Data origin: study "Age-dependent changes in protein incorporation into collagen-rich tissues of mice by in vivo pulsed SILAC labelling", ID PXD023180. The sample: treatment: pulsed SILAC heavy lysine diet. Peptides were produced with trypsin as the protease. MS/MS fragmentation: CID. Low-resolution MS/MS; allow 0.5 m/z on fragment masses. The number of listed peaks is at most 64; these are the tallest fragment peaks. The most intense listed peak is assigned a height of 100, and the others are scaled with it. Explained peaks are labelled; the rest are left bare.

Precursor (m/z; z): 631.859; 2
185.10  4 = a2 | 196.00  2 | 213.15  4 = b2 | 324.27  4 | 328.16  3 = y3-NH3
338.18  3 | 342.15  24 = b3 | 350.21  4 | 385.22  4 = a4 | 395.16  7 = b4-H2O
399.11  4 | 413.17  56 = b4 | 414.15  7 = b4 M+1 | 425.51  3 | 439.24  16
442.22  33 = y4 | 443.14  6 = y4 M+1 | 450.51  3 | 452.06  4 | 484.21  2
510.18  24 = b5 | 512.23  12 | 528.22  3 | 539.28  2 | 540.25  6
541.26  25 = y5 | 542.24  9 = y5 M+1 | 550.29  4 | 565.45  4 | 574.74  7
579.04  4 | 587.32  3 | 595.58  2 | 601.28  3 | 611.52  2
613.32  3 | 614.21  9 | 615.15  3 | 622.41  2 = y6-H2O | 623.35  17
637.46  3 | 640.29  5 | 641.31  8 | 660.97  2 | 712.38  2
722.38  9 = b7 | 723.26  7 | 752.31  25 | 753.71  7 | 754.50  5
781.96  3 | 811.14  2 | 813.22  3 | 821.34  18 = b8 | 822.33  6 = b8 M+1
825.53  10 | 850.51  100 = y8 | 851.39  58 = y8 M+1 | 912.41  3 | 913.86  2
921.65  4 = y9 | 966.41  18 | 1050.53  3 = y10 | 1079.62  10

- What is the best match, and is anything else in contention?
  #1 DPEAPLVVPGLR (prob. 99%)

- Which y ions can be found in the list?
  y4, y5, y8, y9 and y10.

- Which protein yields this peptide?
  Collagen alpha-1(VII) chain (Col7a1, Q63870), residues 595 to 606.

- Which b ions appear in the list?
  b2, b3, b4, b5, b7 and b8.